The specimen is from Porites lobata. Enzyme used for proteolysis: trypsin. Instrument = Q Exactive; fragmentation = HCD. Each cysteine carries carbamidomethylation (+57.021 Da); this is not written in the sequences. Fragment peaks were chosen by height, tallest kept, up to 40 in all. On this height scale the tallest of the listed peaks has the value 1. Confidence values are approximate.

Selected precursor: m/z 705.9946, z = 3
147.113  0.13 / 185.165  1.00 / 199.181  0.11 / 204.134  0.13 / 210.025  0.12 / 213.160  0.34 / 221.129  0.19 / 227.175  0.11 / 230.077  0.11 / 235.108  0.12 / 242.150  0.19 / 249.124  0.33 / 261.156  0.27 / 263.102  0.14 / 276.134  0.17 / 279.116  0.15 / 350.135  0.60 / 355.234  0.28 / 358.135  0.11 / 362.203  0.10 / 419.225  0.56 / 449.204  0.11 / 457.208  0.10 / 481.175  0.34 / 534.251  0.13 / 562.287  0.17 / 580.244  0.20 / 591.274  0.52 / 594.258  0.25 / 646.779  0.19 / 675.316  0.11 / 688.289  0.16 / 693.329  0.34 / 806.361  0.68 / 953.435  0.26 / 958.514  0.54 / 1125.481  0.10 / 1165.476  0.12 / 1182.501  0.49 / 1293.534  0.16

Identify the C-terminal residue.
K (lysine).

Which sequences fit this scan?
VISDFMIQGGDFTNGDGTGGK (prob. 0.99)

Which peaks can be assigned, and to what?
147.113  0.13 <y1> / 185.165  1.00 <a2> / 199.181  0.11 <?> / 204.134  0.13 <y2> / 210.025  0.12 <?> / 213.160  0.34 <b2> / 221.129  0.19 <FT-28 internal> / 227.175  0.11 <?> / 230.077  0.11 <GGD internal> / 235.108  0.12 <DF-28 internal> / 242.150  0.19 <IQ internal> / 249.124  0.33 <FT internal> / 261.156  0.27 <y3> / 263.102  0.14 <DF internal> / 276.134  0.17 <?> / 279.116  0.15 <FM internal> / 350.135  0.60 <SDF internal> / 355.234  0.28 <?> / 358.135  0.11 <QGGD internal> / 362.203  0.10 <y4> / 419.225  0.56 <y5> / 449.204  0.11 <?> / 457.208  0.10 <?> / 481.175  0.34 <SDFM internal> / 534.251  0.13 <y6> / 562.287  0.17 <b5> / 580.244  0.20 <?> / 591.274  0.52 <y7> / 594.258  0.25 <?> / 646.779  0.19 <y14-18(2+)> / 675.316  0.11 <b6-18> / 688.289  0.16 <y8-17> / 693.329  0.34 <b6> / 806.361  0.68 <y9> / 953.435  0.26 <y10> / 958.514  0.54 <?> / 1125.481  0.10 <y12> / 1165.476  0.12 <y13-17> / 1182.501  0.49 <y13> / 1293.534  0.16 <y14-17>

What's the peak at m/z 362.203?
Assignment for m/z 362.203: y4, i.e. the last 4 residues (TGGK), charge 1+.

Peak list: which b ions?
b2, b5 and b6.

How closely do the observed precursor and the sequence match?
The m/z should be 705.9932 in theory, so the error is +1.9 ppm.